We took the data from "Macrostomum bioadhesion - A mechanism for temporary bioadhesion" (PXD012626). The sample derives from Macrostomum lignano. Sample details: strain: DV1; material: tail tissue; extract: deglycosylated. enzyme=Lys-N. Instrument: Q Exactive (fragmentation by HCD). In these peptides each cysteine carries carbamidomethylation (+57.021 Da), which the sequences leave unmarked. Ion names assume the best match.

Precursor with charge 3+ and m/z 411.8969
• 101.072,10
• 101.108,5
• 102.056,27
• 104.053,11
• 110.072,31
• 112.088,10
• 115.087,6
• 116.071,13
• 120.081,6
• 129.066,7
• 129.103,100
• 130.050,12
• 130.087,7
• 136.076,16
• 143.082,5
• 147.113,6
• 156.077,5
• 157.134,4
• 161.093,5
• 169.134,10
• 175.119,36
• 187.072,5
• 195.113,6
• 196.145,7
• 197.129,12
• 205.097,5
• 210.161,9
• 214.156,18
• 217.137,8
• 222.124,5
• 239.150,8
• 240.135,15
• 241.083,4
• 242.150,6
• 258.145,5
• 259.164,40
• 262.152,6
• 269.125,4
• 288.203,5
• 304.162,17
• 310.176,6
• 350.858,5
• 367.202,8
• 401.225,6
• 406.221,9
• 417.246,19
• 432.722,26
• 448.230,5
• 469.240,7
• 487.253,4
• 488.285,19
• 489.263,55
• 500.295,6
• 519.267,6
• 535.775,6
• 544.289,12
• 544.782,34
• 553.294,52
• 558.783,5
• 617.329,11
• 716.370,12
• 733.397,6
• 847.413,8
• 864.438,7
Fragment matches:
489.263: y8++
553.294: y9++
259.164: y4++
175.119: y1
544.782: y9-NH3++
102.056: immonium E
432.722: y7++
214.156: internal QI-CO
240.135: b2-NH3
716.370: y6-NH3
544.289: y9-H2O++
104.053: immonium M
101.072: immonium Q
112.088: immonium R-NH3
406.221: precursor-NH3+++
367.202: y6++
847.413: y7-NH3
239.150: b2-H2O
864.438: y7
242.150: internal QI
500.295: y4-NH3
733.397: y6
262.152: y2
401.225: y3-NH3
101.108: a1
Putative peptide: KQIMSEVRSR (99%)
PTMs: none; Molecular formula: C50H92N18O16S; Calculated monoisotopic mass: 1232.6659 Da; Precursor error: +2.4 ppm; Matched intensity: 51%; Backbone bonds with an ion: 7 of 9; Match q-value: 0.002; Stretches of unproven order: S5-E6, V7-R8